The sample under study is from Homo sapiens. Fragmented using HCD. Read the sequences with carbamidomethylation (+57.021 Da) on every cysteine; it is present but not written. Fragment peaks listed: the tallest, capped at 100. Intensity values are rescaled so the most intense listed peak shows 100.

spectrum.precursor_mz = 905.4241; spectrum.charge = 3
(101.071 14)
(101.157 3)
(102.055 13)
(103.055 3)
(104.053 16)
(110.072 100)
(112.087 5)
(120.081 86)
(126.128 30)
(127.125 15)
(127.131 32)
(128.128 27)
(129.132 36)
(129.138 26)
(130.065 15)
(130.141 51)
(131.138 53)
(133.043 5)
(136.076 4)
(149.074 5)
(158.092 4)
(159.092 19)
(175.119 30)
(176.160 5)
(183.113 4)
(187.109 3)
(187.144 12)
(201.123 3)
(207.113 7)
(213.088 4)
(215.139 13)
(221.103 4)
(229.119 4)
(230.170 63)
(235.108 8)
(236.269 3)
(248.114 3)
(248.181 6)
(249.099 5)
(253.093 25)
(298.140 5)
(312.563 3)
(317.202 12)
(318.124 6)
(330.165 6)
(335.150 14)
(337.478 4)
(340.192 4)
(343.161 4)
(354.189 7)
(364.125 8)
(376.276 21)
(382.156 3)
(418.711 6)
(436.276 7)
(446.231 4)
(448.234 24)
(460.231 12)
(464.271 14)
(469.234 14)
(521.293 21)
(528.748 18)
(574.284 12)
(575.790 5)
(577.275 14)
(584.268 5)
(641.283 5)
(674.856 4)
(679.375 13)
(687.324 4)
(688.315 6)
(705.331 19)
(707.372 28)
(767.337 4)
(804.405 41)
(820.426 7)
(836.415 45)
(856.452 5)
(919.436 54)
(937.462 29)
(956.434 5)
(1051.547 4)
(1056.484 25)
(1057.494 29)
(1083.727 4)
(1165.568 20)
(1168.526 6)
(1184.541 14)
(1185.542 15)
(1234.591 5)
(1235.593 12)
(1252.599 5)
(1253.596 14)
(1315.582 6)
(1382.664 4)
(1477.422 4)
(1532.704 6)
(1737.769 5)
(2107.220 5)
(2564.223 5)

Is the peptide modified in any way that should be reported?
Modifications to report: none.

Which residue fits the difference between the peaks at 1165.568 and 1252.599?
Observed 87.031, residue mass 87.032, matched to serine (S).

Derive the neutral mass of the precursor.
2713.250 Da = 3 × (m/z − 1.00728).

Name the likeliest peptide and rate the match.
1. TKSFGWETLDSFMQHDVQELCR - strong, 90%

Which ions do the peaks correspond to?
175.119,y1
335.150,y2
448.234,y3
577.275,y4
705.331,y5
804.405,y6
919.436,y7
1056.484,y8
528.748,y8 2+
1184.541,y9
1315.582,y10
159.092,b3 2+
1165.568,b10
1252.599,b11
158.092,y1-NH3
318.124,y2-NH3
687.324,y5-H2O
688.315,y5-NH3
584.268,y9-NH3 2+
446.231,b4-H2O
574.284,b10-H2O 2+
1234.591,b11-H2O
330.165,int TLD
343.161,int DVQ
101.071,Q immonium
102.055,E immonium
104.053,M immonium
110.072,H immonium
112.087,R-NH3 immonium
120.081,F immonium
133.043,C(cam) immonium
1057.494,y8 M+1
1185.542,y9 M+1

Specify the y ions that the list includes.
y1, y2, y3, y4, y5, y6, y7, y8, y9 and y10.

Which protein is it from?
Ubiquitin carboxyl-terminal hydrolase 7 (USP7, Q93009), residues 280 to 301.